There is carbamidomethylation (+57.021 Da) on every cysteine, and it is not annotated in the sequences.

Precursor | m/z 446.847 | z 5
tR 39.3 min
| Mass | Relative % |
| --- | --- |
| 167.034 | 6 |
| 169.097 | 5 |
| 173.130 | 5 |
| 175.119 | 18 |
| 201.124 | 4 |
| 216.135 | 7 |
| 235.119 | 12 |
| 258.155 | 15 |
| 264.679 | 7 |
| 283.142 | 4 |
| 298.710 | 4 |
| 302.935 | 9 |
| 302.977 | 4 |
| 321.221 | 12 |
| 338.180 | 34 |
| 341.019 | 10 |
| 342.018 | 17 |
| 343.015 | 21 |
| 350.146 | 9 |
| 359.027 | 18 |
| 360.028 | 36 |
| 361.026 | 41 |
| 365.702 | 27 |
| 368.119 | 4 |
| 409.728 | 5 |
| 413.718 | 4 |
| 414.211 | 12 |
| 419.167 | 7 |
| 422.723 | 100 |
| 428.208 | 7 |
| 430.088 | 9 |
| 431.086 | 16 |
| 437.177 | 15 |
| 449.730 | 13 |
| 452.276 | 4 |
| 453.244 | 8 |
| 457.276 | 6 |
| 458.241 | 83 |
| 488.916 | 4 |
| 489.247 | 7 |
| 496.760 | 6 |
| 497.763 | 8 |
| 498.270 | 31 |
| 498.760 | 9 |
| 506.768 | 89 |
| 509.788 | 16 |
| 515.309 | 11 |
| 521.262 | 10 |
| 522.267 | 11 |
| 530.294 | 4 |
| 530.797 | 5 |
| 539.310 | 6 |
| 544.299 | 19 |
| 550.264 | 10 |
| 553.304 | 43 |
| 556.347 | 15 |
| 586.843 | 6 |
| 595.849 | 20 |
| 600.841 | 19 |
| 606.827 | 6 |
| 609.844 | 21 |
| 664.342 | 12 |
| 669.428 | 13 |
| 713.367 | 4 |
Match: LSKQVLPHDSLPANSQPSRR (confidence 0.99)
PTMs: none
Elemental formula: C95H160N32O30
Calculated mass: 2229.1978 Da
Protein match: Histone acetyltransferase KAT6A (KAT6A, Q92794)
Neutral mass: 2229.199 Da
Residues the ladder does not order: L1-S2, K3-Q4, S15-Q16, P17-R19
Peak annotations: 175.12 [y1 +R] | 515.31 [y4 +PSR] | 258.16 [y4 2+] | 365.70 [y6 2+ +SQ] | 422.72 [y7 2+ +N] | 458.24 [y8 2+ +A] | 506.77 [y9 2+ +P] | 338.18 [y9 3+] | 606.83 [y11 2+ +SL] | 664.34 [y12 2+ +D] | 488.92 [y13 3+ +H] | 521.26 [y14 3+ +P] | 201.12 [b2 +LS] | 457.28 [b4 +KQ] | 556.35 [b5 +V] | 669.43 [b6 +L] | 452.28 [b8 2+ +PH] | 509.79 [b9 2+ +D] | 553.30 [b10 2+ +S] | 609.84 [b11 2+ +L] | 713.37 [y6-NH3] | 413.72 [y7-H2O 2+] | 414.21 [y7-NH3 2+] | 449.73 [y8-NH3 2+] | 497.76 [y9-H2O 2+] | 544.30 [b10-H2O 2+] | 600.84 [b11-H2O 2+] | 173.13 [a2] | 169.10 [internal PA] | 216.14 [internal SK] | 235.12 [internal PH] | 283.14 [internal PAN] | 350.15 [internal PHD] | 437.18 [internal PHDS] | 550.26 [internal PHDSL]

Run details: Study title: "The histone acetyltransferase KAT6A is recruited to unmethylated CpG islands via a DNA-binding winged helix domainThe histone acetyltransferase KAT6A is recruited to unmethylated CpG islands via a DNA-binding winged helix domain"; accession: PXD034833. The sample comes from Homo sapiens. Whole cell NP-40 extracts; FLAG M2 agarose immunoprecipitation; on-bead trypsin digestion after reduction/alkylation; nanoLC C18 25 cm, 50-min gradient; Q Exactive HF data-dependent top10 acquisition, label free. Sample conditions: strain: HEK293; material: cells; extract: FLAG immunoprecipitation. Proteolysis was carried out with trypsin. Spectra were recorded on Q Exactive HF using HCD fragmentation.